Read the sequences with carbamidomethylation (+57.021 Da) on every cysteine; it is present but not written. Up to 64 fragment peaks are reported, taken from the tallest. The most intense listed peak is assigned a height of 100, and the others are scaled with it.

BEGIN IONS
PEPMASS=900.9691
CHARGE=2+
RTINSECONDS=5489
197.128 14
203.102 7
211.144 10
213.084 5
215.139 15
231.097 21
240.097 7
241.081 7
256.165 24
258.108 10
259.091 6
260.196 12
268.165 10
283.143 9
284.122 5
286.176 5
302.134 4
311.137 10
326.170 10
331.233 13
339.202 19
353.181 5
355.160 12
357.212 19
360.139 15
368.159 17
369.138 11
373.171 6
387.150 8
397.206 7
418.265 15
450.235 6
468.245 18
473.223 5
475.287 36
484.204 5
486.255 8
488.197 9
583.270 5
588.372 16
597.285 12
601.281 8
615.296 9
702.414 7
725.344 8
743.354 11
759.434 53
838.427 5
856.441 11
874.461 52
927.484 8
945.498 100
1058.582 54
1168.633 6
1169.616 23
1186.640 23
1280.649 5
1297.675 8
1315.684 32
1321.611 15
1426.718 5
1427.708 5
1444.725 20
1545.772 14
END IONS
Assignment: AALTEEQLADGNLGSALK (almost certain, 99%)
Modifications: none
Elemental formula: C76H129N21O29
Mass error: -1.6 ppm
Matched intensity: 85%
Backbone bonds with an ion: 14 of 17
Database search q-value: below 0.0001
Protein match: Polyribonucleotide nucleotidyltransferase (pnp, Q5LN23)
Protein's organism: Ruegeria pomeroyi
Precursor neutral mass: 1799.924 Da
Order taken from the database: A1-L3, L17-K18
Peak labels:
945.498 y10
1058.582 y11
759.434 y8
874.461 y9
475.287 y5
1315.684 y13
256.165 b3
1186.640 y12
1169.616 y12-17
231.097 internal-TE
1444.725 y14
357.212 b4
339.202 b4-18
468.245 b5-18
588.372 y6
360.139 internal-TEE
215.139 internal-LT
418.265 y4
1545.772 y15
197.128 internal-LT-18
331.233 y3
597.285 b6-18
260.196 y2
743.354 b7
856.441 b8
369.138 internal-EEQ-18
258.108 internal-EQ
268.165 internal-ALT-18
615.296 b6
488.197 internal-TEEQ
486.255 b5
1297.675 y13-18
387.150 internal-EEQ
725.344 b7-18
927.484 b9
203.102 internal-TE-28
702.414 y7
240.097 internal-EQ-18
241.081 internal-EE-18
259.091 internal-EE
1168.633 y12-18
1427.708 y14-17
286.176 internal-ALT
838.427 b8-18
473.223 internal-LTEE
1426.718 y14-18

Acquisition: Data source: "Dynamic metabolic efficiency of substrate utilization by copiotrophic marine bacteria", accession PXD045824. The study covers Alteromonas macleodii and Ruegeria pomeroyi DSS-3. Proteins were digested with trypsin. Run on Orbitrap Fusion.